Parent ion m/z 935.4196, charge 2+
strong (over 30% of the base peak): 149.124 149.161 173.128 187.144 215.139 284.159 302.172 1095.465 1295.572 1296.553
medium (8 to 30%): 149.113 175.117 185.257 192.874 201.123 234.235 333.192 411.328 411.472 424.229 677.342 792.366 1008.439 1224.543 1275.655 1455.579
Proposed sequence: TISLC(cam)AESTDDC(cam)LAWK - very strong
Mods: carbamidomethylation on C5 and carbamidomethylation on C12
Elemental formula: C78H124N20O29S2
Error: -2.0 ppm
Share of listed intensity explained: 61%
Bonds covered: 10 of 15
Assigned peaks: internal-IS-CO = 173.128, a2 = 187.144, internal-IS = 201.123, b2 = 215.139, b3-H2O = 284.159, b3 = 302.172, y2 = 333.192, y5 = 677.342, y6 = 792.366, y8 = 1008.439, y9 = 1095.465, y10 = 1224.543, y11 = 1295.572, y12 = 1455.579

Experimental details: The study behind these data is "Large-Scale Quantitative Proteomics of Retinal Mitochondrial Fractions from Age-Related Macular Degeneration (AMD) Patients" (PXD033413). The biological material was derived from Homo sapiens. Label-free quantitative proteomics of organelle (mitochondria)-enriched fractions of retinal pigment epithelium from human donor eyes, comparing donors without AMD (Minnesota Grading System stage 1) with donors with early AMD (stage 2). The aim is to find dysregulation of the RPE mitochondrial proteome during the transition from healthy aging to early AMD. The sample: material: retinal pigment epithelium, organelle-enriched fraction; clinical group: no AMD (Minnesota Grading System stage 1). The proteins were cleaved with trypsin. Run on Orbitrap Fusion Lumos.